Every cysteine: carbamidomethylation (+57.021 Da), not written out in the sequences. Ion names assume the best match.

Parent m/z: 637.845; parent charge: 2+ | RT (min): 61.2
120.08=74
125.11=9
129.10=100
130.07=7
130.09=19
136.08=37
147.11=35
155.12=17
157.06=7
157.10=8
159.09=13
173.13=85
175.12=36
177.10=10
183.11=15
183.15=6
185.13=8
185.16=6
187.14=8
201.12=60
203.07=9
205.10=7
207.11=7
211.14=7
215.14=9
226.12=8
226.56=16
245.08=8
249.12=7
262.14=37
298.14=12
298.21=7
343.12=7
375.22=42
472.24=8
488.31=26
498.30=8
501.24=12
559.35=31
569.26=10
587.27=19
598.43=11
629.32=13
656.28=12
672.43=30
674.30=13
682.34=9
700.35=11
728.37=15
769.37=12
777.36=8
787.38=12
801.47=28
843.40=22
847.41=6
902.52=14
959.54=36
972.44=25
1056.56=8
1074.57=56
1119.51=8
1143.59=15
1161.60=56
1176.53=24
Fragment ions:
147.11 → y1
262.14 → y2
375.22 → y3
488.31 → y4
559.35 → y5
672.43 → y6
801.47 → y7
902.52 → y8
959.54 → y9
1074.57 → y10
1161.60 → y11
201.12 → b2
787.38 → b8
129.10 → y1-H2O
130.09 → y1-NH3
1056.56 → y10-H2O
1143.59 → y11-H2O
183.11 → b2-H2O
298.14 → b3-H2O
769.37 → b8-H2O
173.13 → a2
185.13 → internal-LA
203.07 → internal-SD
Interpretation: LSDGTELAIIDK
Estimated confidence: 99%
Modified residues: none | Backbone bonds with an ion: 11 of 11 | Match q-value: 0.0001
Likely co-fragmented peptide: VGFEDNIYYR, 2+, precursor 638.30. Ions: b2 157.10, y1 175.12, y3 501.24, y5 728.37, y6 843.40, y7 972.44, y8 1119.51, y9 1176.53

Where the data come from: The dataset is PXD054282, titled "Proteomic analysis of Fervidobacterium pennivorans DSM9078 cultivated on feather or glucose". Taxon: Fervidobacterium pennivorans DSM 9078. Conditions of this sample: strain: DSM 9078; genome: CP003260. The sample was digested using trypsin. The instrument was Orbitrap Exploris 480.